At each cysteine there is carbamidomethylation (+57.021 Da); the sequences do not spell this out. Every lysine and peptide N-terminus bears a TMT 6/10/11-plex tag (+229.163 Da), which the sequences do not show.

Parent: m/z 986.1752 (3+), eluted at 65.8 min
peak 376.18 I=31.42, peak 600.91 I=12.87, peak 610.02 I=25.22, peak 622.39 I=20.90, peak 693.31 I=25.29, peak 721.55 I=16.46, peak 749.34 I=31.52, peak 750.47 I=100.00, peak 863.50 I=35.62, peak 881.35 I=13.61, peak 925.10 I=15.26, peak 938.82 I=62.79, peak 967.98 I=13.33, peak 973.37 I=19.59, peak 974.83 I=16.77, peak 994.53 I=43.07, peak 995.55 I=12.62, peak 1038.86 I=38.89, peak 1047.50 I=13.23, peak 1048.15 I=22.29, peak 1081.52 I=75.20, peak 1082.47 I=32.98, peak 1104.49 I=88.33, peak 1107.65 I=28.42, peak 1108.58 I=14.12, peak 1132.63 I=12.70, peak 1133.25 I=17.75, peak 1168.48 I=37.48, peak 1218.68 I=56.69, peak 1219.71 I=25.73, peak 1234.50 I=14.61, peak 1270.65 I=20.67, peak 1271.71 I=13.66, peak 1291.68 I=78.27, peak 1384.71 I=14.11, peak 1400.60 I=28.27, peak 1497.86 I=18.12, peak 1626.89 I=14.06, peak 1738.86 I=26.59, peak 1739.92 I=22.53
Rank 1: YEQACILYNLGALHSMLGAMDK 0.99
Elemental formula: C125[13C]8H212N30[15N]2O37S3 | Calculated monoisotopic mass: 2955.5062 Da | Share of listed intensity explained: 75% | Backbone bonds with an ion: 12 of 21 | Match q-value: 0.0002 | Precursor neutral mass: 2955.504 Da
Peak annotations: y5 = 750.47 | b17++ = 1104.49 | y8 = 1081.52 | b14++ = 938.82 | y9 = 1218.68 | y7 or b6 = 994.53 | y17++ = 1038.86 | b19++ = 1168.48 | y6 = 863.50 | y8 iso1 = 1082.47 | y1 = 376.18 | b7 = 1107.65 | b13 = 1738.86 | y9 iso1 = 1219.71 | y4 = 693.31 | y9++ = 610.02 | b13 iso1 = 1739.92 | y3 = 622.39 | b8 = 1270.65 | b10 = 1497.86 | b4 or y12-H2O++ = 721.55 | b7 iso1 = 1108.58 | b9 = 1384.71 | b8 iso1 = 1271.71 | b5 = 881.35 | b16++ = 1047.50 | b18++ = 1132.63

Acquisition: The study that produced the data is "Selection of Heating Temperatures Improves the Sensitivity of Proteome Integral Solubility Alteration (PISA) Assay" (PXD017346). The sample was prepared from Homo sapiens. Conditions of this sample: material: cell line lysate. Digest: trypsin. Instrument: Orbitrap Fusion; fragmentation: CID. Fragments were measured at unit resolution, so match them within 0.5 m/z.